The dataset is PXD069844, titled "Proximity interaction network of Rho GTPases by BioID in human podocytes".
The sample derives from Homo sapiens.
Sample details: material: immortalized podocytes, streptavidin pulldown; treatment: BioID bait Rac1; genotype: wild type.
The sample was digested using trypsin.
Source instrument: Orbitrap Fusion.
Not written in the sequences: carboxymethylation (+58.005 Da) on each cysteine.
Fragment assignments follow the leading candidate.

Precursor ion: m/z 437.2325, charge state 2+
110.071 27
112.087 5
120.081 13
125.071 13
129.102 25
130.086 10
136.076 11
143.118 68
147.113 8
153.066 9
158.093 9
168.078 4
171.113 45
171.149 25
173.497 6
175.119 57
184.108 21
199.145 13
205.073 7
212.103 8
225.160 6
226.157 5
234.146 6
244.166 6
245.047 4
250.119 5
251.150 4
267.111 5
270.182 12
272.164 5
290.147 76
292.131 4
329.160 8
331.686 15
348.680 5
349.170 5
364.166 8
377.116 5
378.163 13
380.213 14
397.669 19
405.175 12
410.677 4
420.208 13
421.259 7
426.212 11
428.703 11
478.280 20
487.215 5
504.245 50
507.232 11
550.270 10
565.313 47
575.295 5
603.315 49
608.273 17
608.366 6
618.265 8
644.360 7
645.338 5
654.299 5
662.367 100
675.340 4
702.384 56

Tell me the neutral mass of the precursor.
Take the m/z, subtract 1.00728, multiply what remains by 2, and you get 872.450 Da.

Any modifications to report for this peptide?
Nope.

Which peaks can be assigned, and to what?
- 175.12: y1
- 421.26: y3
- 478.28: y4
- 565.31: y5
- 662.37: y6
- 331.69: y6^2
- 380.21: y7^2
- 212.10: b2
- 158.09: y1-NH3
- 644.36: y6-H2O
- 645.34: y6-NH3
- 292.13: b3-NH3
- 184.11: a2
- 112.09: immonium R-NH3
- 120.08: immonium F

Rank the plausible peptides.
#1 NPPSGFVR, 0.99